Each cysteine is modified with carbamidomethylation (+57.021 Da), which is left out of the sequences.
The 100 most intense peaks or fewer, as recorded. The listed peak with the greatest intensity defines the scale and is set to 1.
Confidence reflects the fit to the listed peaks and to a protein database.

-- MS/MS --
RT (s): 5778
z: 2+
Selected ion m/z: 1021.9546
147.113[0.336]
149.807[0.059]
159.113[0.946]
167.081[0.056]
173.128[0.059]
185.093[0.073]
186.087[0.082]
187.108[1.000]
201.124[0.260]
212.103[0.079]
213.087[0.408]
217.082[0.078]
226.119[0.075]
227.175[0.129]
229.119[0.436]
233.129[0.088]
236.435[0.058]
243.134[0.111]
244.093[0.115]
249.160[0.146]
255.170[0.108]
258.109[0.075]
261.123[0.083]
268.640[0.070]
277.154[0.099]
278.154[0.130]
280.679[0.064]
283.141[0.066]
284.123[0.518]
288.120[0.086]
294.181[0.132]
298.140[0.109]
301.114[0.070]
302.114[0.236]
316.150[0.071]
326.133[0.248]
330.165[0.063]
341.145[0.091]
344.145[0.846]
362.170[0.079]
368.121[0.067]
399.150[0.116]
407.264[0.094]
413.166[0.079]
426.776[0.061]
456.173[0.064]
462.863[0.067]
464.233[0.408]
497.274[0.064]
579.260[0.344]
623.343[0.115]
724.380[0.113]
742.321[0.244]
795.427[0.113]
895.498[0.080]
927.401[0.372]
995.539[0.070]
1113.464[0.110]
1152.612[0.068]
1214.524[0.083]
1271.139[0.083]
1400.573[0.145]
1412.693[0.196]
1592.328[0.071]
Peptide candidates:
* SVLDDLGETADGQYDWMK - very high, 99%
Modifications: none | Chemical formula: C88H131N21O33S | Error: +0.4 ppm | Matched intensity: 48% | Bonds covered: 10 of 17 | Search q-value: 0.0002 | Measured neutral mass: 2041.895 Da
Ion assignments:
ion	m/z
y1	147.113
a2	159.113
b2	187.108
int ADG	244.093
y2-NH3	261.123
y2	278.154
int GET	288.120
int DGQ	301.114
int LDD	344.145
y3	464.233
y4	579.260
y5	742.321
y7	927.401
y9	1113.464
y10	1214.524
y12	1400.573

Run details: The biological material was derived from Saccharomyces cerevisiae. Sample conditions: medium: YPD. The enzyme used for digestion was trypsin. Measured on Q Exactive HF.